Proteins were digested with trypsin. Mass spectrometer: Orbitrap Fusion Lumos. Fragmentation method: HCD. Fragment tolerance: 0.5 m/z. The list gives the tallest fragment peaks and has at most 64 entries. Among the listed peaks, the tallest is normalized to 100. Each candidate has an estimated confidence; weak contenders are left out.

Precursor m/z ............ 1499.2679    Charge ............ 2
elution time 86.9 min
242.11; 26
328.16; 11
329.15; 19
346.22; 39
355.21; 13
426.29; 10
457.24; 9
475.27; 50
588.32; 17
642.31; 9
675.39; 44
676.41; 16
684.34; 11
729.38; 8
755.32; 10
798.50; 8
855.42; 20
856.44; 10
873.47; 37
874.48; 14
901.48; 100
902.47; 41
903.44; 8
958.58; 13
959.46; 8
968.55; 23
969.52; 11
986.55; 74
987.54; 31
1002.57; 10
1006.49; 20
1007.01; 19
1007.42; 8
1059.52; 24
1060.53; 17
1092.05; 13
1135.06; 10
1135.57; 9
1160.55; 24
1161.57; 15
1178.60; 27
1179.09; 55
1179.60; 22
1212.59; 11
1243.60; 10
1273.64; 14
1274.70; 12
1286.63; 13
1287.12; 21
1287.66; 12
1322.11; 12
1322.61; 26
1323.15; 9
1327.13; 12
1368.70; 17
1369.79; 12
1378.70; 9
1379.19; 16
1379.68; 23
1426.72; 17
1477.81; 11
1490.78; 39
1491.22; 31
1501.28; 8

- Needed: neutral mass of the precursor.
  2996.521 Da, i.e. (m/z − 1.00728) × 2.

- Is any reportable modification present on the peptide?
  Yes, it is modified: carbamidomethylation on C15.

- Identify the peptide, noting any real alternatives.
  IQIASESSGIPERPC[Carbamidomethyl]VLTGTPESIEQAK
Confidence in the match: secure

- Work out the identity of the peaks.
  y3 +QAK 346.22 | y4 +E 475.27 | y5 +I 588.32 | y6 +S 675.39 | y8 +PE 901.48 | y9 +T 1002.57 | y10 +G 1059.52 | y11 +T 1160.55 | y12 +L 1273.64 | y18^2+ 1006.49 | y21^2+ +SGI 1135.06 | y22^2+ +S 1179.09 | y24^2+ +SE 1286.63 | y25^2+ +A 1322.11 | y26^2+ +I 1378.70 | b2 +IQ 242.11 | b3 +I 355.21 | b4 +A 426.29 | b6 +SE 642.31 | b7 +S 729.38 | b9 +SG 873.47 | b10 +I 986.55 | b12 +PE 1212.59 | b13 +R 1368.70 | y3-H2O 328.16 | y3-NH3 329.15 | y4-H2O 457.24 | b8-H2O 798.50 | b9-H2O 855.42 | b10-H2O 968.55 | a10 958.58 | prec-NH3^2+ 1491.22 | y6 isotope 676.41 | b9 isotope 874.48 | y8 isotope 902.47 | b10 isotope 987.54 | y10 isotope 1060.53 | y11 isotope 1161.57 | y12 isotope 1274.70 | b13 isotope 1369.79